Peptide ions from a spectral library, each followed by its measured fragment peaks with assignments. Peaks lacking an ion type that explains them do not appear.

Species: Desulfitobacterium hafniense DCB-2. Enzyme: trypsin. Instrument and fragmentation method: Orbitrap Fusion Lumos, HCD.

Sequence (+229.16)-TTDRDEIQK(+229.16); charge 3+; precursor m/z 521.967
102.056 13.6 imm. E; 230.172 100.0 tag ion; 331.220 17.9 b1; 376.279 78.4 y1; 409.717 37.9 b5^2; 432.269 13.9 b2; 474.239 24.5 b6^2; 487.312 35.4 y2-NH3;
500.297 14.1 y6-H2O^2; 504.339 80.0 y2; 509.302 33.6 y6^2; 547.297 60.2 b3; 594.810 12.4 b8^2; 617.423 42.4 y3; 686.372 16.5 b4-NH3; 746.466 19.0 y4;
801.400 47.0 b5-NH3; 861.492 18.5 y5; 930.443 49.3 b6-NH3
Certainty: confident, 99%

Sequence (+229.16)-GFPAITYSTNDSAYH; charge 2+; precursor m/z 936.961
110.072 43.1 imm. H; 136.077 28.8 imm. Y; 156.078 100.0 y1; 169.099 6.0 internal PA; 230.172 25.3 tag ion; 259.199 4.6 a1; 287.194 22.0 b1; 301.132 15.4 y2-H2O;
319.143 21.9 y2; 406.269 25.1 a2; 434.265 35.4 b2; 531.318 6.8 b3; 602.356 32.2 b4; 687.446 12.3 a5; 715.441 32.9 b5; 798.481 8.5 b6-H2O;
816.489 18.8 b6; 961.547 5.1 b7-H2O; 1066.587 5.6 b8; 1396.708 6.5 b11
Certainty: confident, 99%